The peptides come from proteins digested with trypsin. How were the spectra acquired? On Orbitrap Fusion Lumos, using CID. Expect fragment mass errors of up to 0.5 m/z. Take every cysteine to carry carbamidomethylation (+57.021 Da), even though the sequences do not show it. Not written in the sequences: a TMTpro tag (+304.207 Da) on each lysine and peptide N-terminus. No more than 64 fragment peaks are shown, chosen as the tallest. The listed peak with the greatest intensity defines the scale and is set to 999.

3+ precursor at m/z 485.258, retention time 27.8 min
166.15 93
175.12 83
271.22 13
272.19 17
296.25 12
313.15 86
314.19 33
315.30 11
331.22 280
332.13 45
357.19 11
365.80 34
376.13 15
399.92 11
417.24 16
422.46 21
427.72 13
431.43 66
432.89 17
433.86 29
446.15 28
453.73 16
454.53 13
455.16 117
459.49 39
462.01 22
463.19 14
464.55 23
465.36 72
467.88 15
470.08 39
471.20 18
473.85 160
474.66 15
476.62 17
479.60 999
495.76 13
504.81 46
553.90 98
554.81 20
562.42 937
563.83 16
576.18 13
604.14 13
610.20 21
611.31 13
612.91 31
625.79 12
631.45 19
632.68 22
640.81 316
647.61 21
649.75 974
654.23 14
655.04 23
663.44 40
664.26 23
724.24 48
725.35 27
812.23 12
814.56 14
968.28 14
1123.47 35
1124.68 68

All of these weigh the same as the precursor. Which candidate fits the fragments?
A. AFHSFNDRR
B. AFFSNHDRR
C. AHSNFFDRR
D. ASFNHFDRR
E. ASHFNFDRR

D fits best.

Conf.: confident
Fragment assignments: 175.12 y1+; 331.22 y2+; 166.15 y2++; 446.15 y3+; 365.80 y5++; 610.20 b3+; 724.24 b4+; 431.43 b5++; 504.81 b6++; 1123.47 b7+; 562.42 b7++; 640.81 b8++; 313.15 y2-H2O+; 479.60 prec-H2O+++; 725.35 b4+ M+1